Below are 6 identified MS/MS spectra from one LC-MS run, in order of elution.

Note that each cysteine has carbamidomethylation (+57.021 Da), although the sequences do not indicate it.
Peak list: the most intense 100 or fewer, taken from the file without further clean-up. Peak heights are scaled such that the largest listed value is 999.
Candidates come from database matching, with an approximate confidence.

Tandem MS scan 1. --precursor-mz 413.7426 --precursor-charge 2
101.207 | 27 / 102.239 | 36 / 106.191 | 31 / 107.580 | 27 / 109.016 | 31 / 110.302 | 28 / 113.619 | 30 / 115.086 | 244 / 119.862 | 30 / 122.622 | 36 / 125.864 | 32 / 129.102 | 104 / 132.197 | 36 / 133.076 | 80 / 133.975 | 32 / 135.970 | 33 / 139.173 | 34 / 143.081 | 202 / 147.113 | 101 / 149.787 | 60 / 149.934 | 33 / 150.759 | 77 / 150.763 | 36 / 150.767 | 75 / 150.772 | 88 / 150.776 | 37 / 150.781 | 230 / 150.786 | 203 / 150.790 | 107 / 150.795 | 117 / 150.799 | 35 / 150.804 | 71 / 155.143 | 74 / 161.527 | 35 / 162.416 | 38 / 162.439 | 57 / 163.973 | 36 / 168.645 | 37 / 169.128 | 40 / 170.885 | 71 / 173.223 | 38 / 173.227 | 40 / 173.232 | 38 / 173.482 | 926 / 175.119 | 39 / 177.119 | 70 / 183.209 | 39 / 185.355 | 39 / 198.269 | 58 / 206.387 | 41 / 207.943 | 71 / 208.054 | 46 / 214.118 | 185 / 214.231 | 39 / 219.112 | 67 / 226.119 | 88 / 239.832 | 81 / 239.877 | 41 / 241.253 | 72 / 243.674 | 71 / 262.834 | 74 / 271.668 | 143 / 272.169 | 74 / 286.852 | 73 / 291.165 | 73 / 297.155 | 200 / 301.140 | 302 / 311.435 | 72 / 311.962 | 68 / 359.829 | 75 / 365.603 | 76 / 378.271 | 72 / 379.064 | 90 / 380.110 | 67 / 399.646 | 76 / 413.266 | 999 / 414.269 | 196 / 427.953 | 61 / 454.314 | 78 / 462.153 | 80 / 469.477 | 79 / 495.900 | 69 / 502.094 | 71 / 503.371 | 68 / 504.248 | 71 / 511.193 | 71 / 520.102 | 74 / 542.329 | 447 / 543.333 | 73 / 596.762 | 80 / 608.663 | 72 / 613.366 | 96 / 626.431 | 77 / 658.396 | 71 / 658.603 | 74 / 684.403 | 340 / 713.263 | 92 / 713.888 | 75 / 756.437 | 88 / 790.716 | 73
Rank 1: AAAAAGPVAK (0.90)
Mass error: -0.2 ppm
Cleavages seen: 4 of 9
Labelled peaks:
a2	115.086
y1-18	129.102
b2	143.081
y1	147.113
b3	214.118
internal AGP	226.119
y6(2+)	271.668
y6(2+) isotope	272.169
internal AAGP	297.155
y6	542.329
y6 isotope	543.333
y7	613.366
y8	684.403

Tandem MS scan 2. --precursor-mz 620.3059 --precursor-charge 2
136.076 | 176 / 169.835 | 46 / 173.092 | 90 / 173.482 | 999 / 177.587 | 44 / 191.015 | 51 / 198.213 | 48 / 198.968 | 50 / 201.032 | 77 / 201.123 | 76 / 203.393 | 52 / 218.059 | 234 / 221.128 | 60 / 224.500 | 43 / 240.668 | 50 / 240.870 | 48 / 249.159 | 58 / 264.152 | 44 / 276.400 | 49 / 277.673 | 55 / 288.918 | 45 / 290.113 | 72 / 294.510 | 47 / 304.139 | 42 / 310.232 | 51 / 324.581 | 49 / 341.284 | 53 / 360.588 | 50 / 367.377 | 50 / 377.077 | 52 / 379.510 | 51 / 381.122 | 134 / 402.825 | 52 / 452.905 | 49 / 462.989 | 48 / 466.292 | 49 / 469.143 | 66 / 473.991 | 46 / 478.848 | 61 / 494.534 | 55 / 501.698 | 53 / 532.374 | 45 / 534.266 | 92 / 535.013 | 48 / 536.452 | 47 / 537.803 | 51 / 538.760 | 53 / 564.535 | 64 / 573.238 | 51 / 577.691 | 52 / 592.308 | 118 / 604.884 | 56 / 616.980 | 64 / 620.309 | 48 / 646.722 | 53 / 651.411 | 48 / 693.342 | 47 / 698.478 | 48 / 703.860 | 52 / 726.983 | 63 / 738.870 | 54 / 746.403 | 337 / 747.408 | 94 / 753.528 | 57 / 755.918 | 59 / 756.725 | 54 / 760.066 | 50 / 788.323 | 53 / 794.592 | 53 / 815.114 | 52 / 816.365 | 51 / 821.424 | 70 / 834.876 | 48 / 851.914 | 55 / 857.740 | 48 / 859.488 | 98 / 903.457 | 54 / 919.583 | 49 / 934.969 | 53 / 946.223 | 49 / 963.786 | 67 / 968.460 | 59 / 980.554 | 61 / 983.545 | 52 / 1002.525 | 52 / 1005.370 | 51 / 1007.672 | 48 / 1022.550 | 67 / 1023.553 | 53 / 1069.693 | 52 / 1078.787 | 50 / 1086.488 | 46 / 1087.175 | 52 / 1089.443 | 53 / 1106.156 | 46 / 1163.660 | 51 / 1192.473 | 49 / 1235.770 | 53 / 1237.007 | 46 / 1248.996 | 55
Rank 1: GCYIGQETLAK (0.90)
Mass error: +0.6 ppm
Cleavages seen: 3 of 10
Labelled peaks:
Imm-Y	136.076
y2-17	201.123
b2	218.059
b3	381.122
precursor(2+)	620.309
y7	746.403
y7 isotope	747.408
y8	859.488
y9	1022.550
y9 isotope	1023.553

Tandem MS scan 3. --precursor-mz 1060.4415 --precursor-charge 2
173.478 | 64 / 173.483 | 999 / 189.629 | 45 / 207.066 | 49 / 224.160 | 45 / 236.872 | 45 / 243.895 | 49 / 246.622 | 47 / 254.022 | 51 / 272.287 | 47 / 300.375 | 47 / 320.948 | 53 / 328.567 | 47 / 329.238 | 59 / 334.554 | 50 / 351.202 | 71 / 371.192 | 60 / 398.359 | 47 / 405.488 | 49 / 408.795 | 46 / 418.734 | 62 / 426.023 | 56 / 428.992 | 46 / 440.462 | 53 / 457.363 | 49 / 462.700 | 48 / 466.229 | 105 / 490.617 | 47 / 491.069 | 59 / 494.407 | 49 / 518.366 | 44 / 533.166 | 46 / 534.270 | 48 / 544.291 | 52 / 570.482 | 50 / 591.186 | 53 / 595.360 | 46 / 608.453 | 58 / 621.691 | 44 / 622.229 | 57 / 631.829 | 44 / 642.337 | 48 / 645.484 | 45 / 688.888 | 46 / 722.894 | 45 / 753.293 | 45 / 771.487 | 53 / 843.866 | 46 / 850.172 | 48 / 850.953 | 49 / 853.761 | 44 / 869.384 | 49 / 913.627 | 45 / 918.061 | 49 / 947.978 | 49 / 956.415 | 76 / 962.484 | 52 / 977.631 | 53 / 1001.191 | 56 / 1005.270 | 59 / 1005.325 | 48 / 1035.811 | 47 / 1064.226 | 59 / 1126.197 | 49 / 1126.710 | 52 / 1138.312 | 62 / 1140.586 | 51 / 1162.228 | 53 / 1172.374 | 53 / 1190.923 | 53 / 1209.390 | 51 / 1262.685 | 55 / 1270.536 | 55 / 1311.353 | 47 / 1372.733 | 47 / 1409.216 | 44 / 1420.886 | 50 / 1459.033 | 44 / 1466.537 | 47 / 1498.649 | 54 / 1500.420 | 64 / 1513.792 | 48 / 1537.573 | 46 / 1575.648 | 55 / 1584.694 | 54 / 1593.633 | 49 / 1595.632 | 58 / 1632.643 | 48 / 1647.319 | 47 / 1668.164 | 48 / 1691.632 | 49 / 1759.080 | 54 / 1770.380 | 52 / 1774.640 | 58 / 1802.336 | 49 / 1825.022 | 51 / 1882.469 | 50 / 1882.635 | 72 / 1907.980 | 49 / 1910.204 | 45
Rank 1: LSCTCLDGADASTCAADFGK (0.90)
Mass error: +1.3 ppm
Cleavages seen: 6 of 19
Labelled peaks:
y3	351.202
y4	466.229
b5	622.229
y8	869.384
y9	956.415
y13	1270.536
y15	1498.649

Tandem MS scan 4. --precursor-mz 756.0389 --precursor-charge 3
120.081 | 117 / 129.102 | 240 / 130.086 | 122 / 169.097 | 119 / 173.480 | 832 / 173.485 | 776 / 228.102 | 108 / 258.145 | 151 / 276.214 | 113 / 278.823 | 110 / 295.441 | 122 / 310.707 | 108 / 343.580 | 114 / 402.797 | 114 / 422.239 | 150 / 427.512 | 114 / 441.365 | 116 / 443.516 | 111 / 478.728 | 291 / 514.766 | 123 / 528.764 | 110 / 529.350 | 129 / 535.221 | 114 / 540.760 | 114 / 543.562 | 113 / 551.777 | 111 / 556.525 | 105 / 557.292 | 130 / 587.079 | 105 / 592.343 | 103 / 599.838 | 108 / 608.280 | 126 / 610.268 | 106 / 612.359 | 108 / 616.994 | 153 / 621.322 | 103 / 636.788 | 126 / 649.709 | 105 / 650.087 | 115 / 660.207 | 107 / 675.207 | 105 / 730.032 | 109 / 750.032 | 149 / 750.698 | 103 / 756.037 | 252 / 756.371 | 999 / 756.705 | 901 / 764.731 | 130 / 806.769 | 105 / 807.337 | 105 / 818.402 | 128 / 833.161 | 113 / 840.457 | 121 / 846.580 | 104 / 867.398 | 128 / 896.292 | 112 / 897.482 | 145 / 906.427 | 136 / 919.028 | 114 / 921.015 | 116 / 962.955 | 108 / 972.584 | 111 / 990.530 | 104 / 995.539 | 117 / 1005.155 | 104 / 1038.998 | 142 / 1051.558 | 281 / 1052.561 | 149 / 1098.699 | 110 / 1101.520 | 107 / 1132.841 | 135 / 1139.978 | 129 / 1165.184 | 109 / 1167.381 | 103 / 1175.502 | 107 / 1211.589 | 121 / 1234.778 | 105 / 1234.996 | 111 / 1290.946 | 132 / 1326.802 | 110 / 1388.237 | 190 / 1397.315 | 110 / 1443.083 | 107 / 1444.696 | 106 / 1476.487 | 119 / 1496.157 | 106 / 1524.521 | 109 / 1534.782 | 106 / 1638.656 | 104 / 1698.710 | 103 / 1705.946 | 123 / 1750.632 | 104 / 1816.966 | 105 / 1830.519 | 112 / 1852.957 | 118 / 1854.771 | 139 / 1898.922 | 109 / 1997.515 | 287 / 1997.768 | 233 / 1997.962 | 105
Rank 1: VDKLM[Oxidation]THDVCGPGTFGIFQK (0.90)
Mass error: +1.2 ppm
Cleavages seen: 8 of 19
Labelled peaks:
Imm-F	120.081
y1-18	129.102
y1-17	130.086
y2-17	258.145
y3	422.239
b8(2+)	478.728
y5	592.343
b10(2+)	608.280
b11(2+)	636.788
precursor-18(3+)	750.032
precursor(3+)	756.037
y7	840.457
y8	897.482
y10	1051.558
y10 isotope	1052.561
y11	1211.589

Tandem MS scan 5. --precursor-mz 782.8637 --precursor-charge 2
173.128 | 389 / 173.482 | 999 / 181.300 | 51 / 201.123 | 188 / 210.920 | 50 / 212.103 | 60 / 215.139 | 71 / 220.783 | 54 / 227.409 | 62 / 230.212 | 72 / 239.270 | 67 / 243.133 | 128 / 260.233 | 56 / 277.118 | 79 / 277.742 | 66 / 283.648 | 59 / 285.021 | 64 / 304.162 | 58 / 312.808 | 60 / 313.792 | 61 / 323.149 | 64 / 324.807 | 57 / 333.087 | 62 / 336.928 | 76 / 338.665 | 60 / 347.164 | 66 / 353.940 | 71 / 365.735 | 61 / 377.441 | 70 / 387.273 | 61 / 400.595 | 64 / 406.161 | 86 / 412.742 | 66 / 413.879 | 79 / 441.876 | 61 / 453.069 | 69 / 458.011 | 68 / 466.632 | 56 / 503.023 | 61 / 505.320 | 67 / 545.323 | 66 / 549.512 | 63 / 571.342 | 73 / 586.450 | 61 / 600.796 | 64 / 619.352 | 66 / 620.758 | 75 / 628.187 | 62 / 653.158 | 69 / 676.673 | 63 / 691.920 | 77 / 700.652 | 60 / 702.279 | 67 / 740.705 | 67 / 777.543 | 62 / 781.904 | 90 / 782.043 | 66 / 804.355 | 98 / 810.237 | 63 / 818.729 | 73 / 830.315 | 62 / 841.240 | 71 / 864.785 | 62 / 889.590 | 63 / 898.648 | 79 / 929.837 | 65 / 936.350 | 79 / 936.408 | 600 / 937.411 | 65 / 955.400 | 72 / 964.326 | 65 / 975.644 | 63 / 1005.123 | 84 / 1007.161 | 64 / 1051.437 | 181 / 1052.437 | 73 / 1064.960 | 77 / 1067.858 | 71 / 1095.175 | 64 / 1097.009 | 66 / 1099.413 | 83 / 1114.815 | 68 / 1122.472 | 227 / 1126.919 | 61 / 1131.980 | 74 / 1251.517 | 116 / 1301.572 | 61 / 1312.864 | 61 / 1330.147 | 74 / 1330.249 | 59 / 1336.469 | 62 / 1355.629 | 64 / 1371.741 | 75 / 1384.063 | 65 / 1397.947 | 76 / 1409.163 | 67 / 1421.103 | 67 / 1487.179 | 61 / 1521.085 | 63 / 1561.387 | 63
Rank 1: SIIEADPNMANMMK (0.90)
Mass error: +2.1 ppm
Cleavages seen: 5 of 13
Labelled peaks:
a2	173.128
b2	201.123
y8	936.408
y8 isotope	937.411
y9	1051.437
y9 isotope	1052.437
y10	1122.472
y11	1251.517

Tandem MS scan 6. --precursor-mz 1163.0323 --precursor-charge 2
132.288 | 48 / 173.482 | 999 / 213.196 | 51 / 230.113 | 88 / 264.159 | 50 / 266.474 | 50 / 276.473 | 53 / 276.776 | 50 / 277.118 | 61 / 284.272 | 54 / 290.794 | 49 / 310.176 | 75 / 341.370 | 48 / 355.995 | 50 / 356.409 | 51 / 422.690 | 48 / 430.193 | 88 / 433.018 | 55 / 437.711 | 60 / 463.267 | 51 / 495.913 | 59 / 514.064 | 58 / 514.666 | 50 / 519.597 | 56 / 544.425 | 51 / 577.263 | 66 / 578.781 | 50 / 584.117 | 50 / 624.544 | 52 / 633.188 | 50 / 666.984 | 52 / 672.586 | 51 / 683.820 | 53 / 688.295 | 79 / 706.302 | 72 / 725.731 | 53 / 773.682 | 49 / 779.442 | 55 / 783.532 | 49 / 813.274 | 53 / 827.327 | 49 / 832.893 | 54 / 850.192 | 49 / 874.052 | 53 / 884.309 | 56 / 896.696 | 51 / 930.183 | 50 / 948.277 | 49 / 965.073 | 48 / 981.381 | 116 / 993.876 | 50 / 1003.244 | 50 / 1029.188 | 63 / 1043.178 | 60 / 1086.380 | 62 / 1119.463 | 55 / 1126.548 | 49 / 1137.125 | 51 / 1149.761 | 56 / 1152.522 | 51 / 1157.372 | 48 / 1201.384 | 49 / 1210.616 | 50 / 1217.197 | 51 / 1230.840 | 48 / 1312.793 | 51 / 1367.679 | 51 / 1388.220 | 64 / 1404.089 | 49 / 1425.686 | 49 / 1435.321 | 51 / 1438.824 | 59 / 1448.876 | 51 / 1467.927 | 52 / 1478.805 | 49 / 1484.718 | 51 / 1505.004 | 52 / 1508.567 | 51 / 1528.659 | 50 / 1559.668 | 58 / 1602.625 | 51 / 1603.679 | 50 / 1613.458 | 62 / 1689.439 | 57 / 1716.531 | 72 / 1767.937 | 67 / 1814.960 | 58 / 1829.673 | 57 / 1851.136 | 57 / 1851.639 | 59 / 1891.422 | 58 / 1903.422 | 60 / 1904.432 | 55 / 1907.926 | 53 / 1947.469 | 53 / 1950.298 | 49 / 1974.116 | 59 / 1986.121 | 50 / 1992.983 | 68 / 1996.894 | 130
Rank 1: TQEAFEPVYSDGAASYIADYK (0.90)
Mass error: +0.7 ppm
Cleavages seen: 6 of 20
Labelled peaks:
b2	230.113
y2	310.176
b4	430.193
b5	577.263
b6-18	688.295
b6	706.302
b10	1152.522

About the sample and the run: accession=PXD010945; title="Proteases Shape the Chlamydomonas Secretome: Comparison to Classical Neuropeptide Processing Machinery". Source organism: Chlamydomonas reinhardtii. Peptides were produced with trypsin as the protease. Instrument used: Orbitrap Fusion. Fragmentation used: HCD.